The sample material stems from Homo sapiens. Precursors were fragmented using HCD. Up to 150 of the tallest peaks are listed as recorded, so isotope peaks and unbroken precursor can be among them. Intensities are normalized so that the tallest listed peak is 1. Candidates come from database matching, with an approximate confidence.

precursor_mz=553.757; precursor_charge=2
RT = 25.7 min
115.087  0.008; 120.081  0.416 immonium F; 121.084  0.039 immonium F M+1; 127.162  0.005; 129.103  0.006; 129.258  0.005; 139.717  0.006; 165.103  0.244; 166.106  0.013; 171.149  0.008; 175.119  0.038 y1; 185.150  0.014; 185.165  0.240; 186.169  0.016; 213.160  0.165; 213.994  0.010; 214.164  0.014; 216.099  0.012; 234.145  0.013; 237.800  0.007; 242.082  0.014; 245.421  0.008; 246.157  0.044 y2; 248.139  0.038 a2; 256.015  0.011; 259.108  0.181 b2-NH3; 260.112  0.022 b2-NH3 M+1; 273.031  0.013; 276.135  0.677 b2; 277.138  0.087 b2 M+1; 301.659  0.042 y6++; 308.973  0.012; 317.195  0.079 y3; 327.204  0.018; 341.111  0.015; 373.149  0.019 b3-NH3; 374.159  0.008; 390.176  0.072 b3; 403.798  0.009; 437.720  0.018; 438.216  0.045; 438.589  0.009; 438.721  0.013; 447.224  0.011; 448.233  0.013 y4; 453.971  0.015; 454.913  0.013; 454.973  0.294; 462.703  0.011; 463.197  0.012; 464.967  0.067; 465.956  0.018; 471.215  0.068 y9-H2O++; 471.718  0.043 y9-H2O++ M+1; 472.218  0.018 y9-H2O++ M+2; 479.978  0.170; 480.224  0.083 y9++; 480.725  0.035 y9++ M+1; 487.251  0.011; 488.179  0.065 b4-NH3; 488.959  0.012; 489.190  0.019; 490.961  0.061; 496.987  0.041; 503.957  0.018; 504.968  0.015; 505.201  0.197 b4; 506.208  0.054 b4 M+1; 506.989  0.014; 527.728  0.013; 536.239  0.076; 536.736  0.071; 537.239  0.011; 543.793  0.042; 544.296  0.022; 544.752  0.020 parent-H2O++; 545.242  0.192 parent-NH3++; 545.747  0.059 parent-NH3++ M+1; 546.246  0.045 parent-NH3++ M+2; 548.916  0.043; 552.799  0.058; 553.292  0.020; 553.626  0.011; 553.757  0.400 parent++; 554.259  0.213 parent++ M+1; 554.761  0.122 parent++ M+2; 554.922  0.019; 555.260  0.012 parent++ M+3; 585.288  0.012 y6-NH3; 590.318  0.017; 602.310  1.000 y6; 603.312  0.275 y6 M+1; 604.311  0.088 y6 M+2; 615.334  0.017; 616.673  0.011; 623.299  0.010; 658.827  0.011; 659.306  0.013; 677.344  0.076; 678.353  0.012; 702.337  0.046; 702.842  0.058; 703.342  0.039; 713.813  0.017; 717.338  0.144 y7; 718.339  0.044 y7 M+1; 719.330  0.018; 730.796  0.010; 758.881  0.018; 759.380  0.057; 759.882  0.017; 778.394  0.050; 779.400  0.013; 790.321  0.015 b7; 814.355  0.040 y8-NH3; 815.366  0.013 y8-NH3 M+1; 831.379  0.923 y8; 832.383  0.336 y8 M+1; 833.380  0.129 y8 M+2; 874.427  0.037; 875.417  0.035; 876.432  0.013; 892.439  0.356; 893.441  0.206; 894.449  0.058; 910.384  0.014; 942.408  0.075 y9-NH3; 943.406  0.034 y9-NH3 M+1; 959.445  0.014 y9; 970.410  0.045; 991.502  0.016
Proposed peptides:
1. FQNDPGMAAR, 99%
Modifications: none
Molecular formula: C46H71N15O15S
Bond coverage: 8 of 9
Source protein: Probable G-protein coupled receptor 156 (GPR156, Q8NFN8)
Protein positions: 432-441
Taxon: Homo sapiens